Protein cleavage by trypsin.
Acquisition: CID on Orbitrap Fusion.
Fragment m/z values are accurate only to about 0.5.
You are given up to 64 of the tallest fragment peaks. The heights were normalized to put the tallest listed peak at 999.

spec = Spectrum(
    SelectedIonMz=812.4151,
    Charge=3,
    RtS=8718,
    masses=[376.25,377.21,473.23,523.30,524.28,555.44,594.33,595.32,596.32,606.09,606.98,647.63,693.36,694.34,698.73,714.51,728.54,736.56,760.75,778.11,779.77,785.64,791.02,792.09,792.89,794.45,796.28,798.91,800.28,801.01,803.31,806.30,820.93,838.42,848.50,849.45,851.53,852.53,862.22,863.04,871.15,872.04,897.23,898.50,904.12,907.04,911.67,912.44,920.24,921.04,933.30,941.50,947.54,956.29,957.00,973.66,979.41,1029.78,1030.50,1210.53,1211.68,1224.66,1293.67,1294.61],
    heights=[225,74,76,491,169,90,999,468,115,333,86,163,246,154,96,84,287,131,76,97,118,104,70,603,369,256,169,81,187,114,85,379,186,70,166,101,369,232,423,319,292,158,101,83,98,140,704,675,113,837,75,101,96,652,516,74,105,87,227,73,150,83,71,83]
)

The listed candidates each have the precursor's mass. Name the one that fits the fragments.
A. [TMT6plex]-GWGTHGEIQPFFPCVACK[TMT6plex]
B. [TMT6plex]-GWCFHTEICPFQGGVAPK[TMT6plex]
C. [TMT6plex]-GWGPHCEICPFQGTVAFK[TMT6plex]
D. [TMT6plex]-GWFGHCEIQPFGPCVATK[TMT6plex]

Choice C ([TMT6plex]-GWGPHCEICPFQGTVAFK[TMT6plex]). Ion types: b and y; matched: 6 for A, 4 for B, 17 for C and 7 for D.

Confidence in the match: 99%
Ion assignments: y1 at 376.25 | y1 iso1 at 377.21 | b2 at 473.23 | y2 at 523.30 | y2 iso1 at 524.28 | b8++ at 555.44 | y3 at 594.33 | y3 iso1 at 595.32 | y4 at 693.36 | y5 at 794.45 | parent-H2O+++ at 806.30 | y6 at 851.53 | y6 iso1 at 852.53 | b16++ at 957.00 | y7 or b7-NH3 at 979.41 | b17++ at 1030.50